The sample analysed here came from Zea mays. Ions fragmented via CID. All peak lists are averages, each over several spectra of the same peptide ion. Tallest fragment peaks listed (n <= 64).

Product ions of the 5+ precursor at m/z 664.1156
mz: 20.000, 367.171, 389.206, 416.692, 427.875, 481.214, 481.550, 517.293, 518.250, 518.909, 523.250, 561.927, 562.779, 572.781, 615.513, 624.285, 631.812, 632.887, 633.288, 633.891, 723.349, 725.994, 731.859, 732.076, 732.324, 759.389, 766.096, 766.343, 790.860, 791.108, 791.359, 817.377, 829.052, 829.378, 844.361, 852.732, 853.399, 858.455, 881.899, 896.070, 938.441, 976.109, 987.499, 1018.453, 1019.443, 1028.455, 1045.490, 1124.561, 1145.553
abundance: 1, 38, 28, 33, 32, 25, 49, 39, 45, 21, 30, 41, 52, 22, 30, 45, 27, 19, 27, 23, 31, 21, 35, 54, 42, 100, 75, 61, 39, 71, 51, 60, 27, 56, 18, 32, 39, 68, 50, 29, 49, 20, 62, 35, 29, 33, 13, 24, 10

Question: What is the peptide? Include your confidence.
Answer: GVVHAC[+57.0215]HAGGVVHC[+57.0215]LEGWEHHEVGALEVDR
Confidence: 99%
Alternative assignments: none in contention

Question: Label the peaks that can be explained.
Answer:
- y7, 759.389
- y8, 858.455
- y9, 987.499
- y14++, 817.377
- y22+++ M+1, 829.378
- y10++, 562.779
- y15++, 881.899
- y16++, 938.441
- y4, 518.250
- b6, 624.285
- b16+++, 561.927
- y17++, 1018.453
- b19++, 1028.455
- b8++, 416.692
- y23+++, 852.732
- b13+++, 427.875
- b11++, 523.250
- b19-H2O++, 1019.443
- b25+++, 896.070
- y3, 389.206
- y22+++, 829.052
- b14+++, 481.214
- y10, 1124.561
- b12++, 572.781
- b15+++, 518.909
- y28^5, 632.887
- b11, 1045.490